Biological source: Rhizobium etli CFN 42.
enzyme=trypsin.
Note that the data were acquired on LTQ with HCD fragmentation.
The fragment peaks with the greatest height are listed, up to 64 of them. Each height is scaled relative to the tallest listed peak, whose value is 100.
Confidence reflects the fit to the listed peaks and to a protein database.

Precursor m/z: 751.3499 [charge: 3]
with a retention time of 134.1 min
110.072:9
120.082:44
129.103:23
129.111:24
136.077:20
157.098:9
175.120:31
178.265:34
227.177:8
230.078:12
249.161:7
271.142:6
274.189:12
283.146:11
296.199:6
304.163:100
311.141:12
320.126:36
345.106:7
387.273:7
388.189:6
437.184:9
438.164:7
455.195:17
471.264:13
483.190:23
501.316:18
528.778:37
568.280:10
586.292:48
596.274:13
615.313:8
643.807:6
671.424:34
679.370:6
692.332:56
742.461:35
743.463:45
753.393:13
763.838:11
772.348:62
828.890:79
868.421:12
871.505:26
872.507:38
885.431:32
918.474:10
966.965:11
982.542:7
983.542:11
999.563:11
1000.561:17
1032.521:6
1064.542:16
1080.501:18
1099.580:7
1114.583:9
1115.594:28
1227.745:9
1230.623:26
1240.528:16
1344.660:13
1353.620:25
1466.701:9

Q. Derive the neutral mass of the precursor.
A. 2251.028 Da = 3 × (m/z − 1.00728).

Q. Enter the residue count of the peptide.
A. Length: 19 residues.

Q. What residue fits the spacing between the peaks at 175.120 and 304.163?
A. Here the gap is 129.043, a match for glutamate (E) with its residue mass of 129.043.

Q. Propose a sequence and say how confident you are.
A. GDFYILC(+57.02)PDN(+0.98)DVARPVDER [very strong]

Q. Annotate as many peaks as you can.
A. 175.120 -> y1; 304.163 -> y2; 615.313 -> y5; 471.264 -> y8^2+; 528.778 -> y9^2+; 586.292 -> y10^2+; 643.807 -> y11^2+; 692.332 -> y12^2+; 772.348 -> y13^2+; 828.890 -> y14^2+; 885.431 -> y15^2+; 966.965 -> y16^2+; 320.126 -> b3; 483.190 -> b4; 596.274 -> b5; 763.838 -> y13-NH3^2+; 455.195 -> a4; 568.280 -> a5; 227.177 -> IL internal; 283.146 -> FY-CO internal; 311.141 -> FY internal; 120.082 -> immonium F; 136.077 -> immonium Y

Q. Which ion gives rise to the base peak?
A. The ion at m/z 304.163 is y2, corresponding to the last 2 residues (ER), charge 1+.